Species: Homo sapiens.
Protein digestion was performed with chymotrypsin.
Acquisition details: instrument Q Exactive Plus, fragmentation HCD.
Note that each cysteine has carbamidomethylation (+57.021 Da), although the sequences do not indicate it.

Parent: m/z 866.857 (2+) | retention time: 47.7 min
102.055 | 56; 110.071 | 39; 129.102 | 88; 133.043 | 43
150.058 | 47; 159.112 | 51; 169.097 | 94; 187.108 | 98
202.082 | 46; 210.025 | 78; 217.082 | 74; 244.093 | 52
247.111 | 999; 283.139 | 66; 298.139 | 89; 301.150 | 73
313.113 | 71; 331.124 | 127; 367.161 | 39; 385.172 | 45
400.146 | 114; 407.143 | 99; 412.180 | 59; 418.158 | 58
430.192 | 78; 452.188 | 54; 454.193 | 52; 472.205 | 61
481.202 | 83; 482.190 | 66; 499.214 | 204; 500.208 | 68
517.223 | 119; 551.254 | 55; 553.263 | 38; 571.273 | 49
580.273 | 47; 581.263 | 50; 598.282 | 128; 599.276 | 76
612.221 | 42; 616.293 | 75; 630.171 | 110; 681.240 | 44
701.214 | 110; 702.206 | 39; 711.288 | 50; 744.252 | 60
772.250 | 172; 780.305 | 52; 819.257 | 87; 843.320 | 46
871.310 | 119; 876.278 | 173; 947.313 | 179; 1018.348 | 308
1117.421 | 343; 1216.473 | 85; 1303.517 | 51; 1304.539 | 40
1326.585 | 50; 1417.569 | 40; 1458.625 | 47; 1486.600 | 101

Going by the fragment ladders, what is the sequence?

The precursor at m/z 866.857 with charge 2+ has a neutral mass of 1731.699 Da.

y ladder, starting at 19.018 for water plus a proton, read from the C-terminus:
y1 150.058: +131.040 = M
y2 247.111: +97.053 = P
y3 407.143: +160.032 = C(+57.02)
y? 819.257: +412.114 = a gap (residues unknown)
y? 876.278: +57.021 = G
y? 947.313: +71.035 = A
y? 1018.348: +71.035 = A
y? 1117.421: +99.073 = V
y? 1216.473: +99.052 = V
y? 1303.517: +87.044 = S
y? 1417.569: +114.052 = N
What remains between the final y ion and the whole peptide (MH+)? 315.14 = a gap consistent with E + W

Stepping through the b ions from the N-terminus, beginning from a proton (1.007):
b2 187.108: +186.101 = a gap consistent with S + V
b4 430.192: +243.084 = a gap consistent with D + Q, or E + N, or G + W
b5 517.223: +87.031 = S
b6 616.293: +99.070 = V
b? 1326.585: +710.292 = a gap (residues unknown)
b? 1486.600: +160.015 = C(+57.02)
Step from the final b ion to the whole peptide (MH+ - H2O): 228.10 = a gap consistent with D + L/I, or E + V, or M + P, or N + N

The complement of y 1417.569 lies 129.04 from b 187.108: E

Putting the steps together: <186.101>ENSVVAAG<412.114>CPM. This is not a full sequence.

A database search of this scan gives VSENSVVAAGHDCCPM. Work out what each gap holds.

The gap of 186.101 is VS, calculated 186.100.
The gap of 412.114 is HDC[+57.0215], calculated 412.117.
Its calculated mass is 1731.701 Da, and the precursor gives 1731.699.

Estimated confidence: firm
Peak identities: 150.058 -> y1, 247.111 -> y2, 407.143 -> y3, 819.257 -> y6, 876.278 -> y7, 947.313 -> y8, 1018.348 -> y9, 1117.421 -> y10, 1216.473 -> y11, 1303.517 -> y12, 1417.569 -> y13, 187.108 -> b2, 430.192 -> b4, 517.223 -> b5, 616.293 -> b6, 1326.585 -> b13, 1486.600 -> b14, 169.097 -> b2-18, 298.139 -> b3-18, 412.180 -> b4-18, 499.214 -> b5-18, 598.282 -> b6-18, 599.276 -> b6-17, 159.112 -> a2, 202.082 -> NS internal, 217.082 -> SE internal, 244.093 -> EN internal, 283.139 -> NSV-18 internal, 301.150 -> NSV internal, 313.113 -> SEN-18 internal, 331.124 -> SEN internal, 418.158 -> SENS internal, 102.055 -> immonium E, 110.071 -> immonium H, 133.043 -> immonium C(cam)